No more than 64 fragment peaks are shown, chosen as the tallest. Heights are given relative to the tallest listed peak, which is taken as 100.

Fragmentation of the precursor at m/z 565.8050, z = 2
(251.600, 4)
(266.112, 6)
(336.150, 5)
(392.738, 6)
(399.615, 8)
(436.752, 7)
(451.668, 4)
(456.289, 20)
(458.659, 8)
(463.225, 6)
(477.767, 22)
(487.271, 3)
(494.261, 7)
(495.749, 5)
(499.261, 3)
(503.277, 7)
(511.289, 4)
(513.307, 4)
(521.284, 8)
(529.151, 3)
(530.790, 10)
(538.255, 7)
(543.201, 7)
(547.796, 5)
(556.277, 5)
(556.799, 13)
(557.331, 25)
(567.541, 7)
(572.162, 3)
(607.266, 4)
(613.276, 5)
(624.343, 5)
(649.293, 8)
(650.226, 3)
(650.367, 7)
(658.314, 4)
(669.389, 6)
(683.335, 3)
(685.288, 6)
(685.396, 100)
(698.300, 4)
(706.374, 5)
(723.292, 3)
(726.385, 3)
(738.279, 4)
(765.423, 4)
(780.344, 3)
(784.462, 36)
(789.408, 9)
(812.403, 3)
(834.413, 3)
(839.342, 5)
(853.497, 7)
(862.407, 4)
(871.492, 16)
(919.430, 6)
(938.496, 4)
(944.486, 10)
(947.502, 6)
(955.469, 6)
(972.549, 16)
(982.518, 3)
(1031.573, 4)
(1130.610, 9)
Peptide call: ASTSVQTPALR (confidence 99%)
Mods: none
Molecular formula: C47H83N15O17
Monoisotopic mass: 1129.6091 Da
Precursor error: -12.1 ppm
Bond coverage: 6 of 10
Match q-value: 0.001
From protein: Importin subunit alpha (PDIGIT_LOCUS14396, A0A9W4UVN4)
Organism: Periconia digitata
Order taken from the database: A1-S2, P8-R11
Fragment assignments: {"392.738": "y7 2+", "456.289": "y4", "477.767": "y9-H2O 2+", "521.284": "y10-H2O 2+", "556.277": "b6-H2O", "556.799": "precursor-H2O 2+", "557.331": "y5", "685.396": "y6", "784.462": "y7", "853.497": "y8-H2O", "871.492": "y8", "938.496": "b10-H2O", "972.549": "y9", "1130.610": "precursor"}

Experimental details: The specimen is from Periconia digitata. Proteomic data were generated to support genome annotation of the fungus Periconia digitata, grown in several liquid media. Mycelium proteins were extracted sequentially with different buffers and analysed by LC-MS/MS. Sample conditions: strain: Y3 (CNCM I-4278); material: mycelium. Proteins were subjected to digestion with trypsin. For these measurements the instrument was timsTOF Pro.